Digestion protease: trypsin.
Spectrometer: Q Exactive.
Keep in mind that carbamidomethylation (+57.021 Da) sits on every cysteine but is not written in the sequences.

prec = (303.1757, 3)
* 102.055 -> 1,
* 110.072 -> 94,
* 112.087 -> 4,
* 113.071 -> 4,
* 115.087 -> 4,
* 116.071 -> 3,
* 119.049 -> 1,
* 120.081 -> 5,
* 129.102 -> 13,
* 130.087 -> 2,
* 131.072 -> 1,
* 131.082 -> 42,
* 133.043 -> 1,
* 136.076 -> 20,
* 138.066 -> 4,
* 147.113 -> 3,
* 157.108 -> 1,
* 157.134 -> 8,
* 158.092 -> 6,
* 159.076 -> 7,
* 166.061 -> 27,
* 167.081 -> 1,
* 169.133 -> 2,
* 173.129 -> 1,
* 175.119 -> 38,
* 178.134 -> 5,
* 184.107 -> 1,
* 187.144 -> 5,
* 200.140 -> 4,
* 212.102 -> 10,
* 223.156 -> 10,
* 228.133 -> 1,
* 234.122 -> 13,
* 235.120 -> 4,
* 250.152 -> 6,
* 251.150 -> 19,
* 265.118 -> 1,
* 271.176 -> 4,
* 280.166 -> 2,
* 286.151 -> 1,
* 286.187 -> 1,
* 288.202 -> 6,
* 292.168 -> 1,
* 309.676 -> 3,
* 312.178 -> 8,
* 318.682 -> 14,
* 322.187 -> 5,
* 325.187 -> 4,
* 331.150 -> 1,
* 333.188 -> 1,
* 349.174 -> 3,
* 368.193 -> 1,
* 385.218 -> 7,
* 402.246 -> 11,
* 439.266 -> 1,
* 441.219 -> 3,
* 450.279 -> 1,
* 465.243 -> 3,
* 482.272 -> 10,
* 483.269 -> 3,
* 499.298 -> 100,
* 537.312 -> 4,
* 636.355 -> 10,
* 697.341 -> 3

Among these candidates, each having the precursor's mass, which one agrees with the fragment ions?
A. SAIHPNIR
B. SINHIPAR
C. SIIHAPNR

Candidate A, SAIHPNIR. Matched b and y ions by option: 8 for A, 1 for B and 1 for C.

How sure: near certain, 99%
Peak annotations:
  110.07 immonium H
  112.09 immonium R-NH3
  131.08 a2
  157.11 y1-H2O
  158.09 y1-NH3
  159.08 b2
  175.12 y1
  184.11 int. PN-CO
  200.14 int. NI-CO
  212.10 int. PN
  223.16 int. IH-CO
  228.13 int. NI
  235.12 int. HP
  250.15 y4++
  251.15 int. IH
  271.18 y2-NH3
  288.20 y2
  318.68 y5++
  322.19 int. AIH
  325.19 int. PNI
  385.22 y3-NH3
  402.25 y3
  482.27 y4-NH3
  499.30 y4
  636.36 y5